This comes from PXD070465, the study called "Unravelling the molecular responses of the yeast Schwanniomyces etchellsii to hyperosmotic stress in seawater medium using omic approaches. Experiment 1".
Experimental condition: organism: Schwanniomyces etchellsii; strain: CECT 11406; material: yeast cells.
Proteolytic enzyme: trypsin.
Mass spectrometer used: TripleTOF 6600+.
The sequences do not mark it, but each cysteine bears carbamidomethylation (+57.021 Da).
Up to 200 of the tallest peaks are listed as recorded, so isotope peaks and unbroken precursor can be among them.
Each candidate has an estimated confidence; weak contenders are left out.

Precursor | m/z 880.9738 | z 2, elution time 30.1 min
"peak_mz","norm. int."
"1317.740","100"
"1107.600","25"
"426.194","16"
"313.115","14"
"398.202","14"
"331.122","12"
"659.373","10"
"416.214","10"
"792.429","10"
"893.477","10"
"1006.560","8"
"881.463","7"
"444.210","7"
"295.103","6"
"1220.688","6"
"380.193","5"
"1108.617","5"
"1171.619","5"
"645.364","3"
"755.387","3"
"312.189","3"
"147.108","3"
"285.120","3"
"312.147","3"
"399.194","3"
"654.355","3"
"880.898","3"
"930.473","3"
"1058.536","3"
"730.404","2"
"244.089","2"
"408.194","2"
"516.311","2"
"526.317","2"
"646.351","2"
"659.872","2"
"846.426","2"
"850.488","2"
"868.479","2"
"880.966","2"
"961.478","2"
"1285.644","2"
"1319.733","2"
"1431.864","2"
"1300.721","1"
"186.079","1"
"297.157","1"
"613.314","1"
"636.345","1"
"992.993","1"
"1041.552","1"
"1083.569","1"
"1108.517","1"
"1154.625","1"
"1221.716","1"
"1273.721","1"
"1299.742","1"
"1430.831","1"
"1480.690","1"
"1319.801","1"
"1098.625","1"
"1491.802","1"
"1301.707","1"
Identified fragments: 516.311 y4, 645.364 y5, 792.429 y6, 893.477 y7, 1006.560 y8, 1107.600 y9, 1220.688 y10, 1317.740 y11, 659.373 y11++, 1430.831 y12, 244.089 b3, 331.122 b4, 444.210 b5, 654.355 b7, 755.387 b8, 868.479 b9, 1299.742 y11-H2O, 1300.721 y11-NH3, 313.115 b4-H2O, 426.194 b5-H2O, 636.345 b7-H2O, 416.214 a5, 659.872 y11++ isotope
Leading candidate: EGGSIPITLTFEQQLK, 99%
Molecular formula: C79H129N19O26; Calculated mass: 1759.9356 Da; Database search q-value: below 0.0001; Neutral mass: 1759.933 Da; Stretches of unproven order: E1-G3, Q13-K16